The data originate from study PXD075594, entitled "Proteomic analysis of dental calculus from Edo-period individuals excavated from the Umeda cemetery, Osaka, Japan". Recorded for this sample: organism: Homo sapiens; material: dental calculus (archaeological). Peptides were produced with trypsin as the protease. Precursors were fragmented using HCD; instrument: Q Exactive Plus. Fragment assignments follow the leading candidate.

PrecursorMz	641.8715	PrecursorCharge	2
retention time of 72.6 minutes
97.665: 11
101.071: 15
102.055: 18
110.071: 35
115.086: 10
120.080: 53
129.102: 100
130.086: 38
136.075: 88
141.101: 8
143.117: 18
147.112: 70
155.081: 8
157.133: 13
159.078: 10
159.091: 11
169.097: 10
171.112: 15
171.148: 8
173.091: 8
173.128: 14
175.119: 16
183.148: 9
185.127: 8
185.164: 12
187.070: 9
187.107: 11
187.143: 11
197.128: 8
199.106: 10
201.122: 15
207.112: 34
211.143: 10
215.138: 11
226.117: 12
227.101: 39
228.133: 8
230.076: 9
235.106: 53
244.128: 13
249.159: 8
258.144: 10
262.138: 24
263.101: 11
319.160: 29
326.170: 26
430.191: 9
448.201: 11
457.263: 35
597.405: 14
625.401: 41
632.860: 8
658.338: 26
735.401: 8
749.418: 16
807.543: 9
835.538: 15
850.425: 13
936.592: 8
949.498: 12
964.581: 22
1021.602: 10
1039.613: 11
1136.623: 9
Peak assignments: y1 at 147.11, y2 at 262.14, y3 at 319.16, y4 at 448.20, y6 at 658.34, b5 at 625.40, b7 at 835.54, b8 at 964.58, b9 at 1021.60, b10 at 1136.62, y1-H2O at 129.10, y1-NH3 at 130.09, y2-H2O at 244.13, y4-H2O at 430.19, a5 at 597.41, a7 at 807.54, precursor-H2O^2 at 632.86, Imm-E at 102.06
Candidate: LREIIPLEGN[Deamidated]K
Est. probability: 99%
Precursor mass error: -0.6 ppm; Intensity explained: 37%; Bonds covered: 5 of 10; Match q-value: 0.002; Observed mass: 1281.728 Da; Order not fixed by the main ion series: L1-I5, P6-L7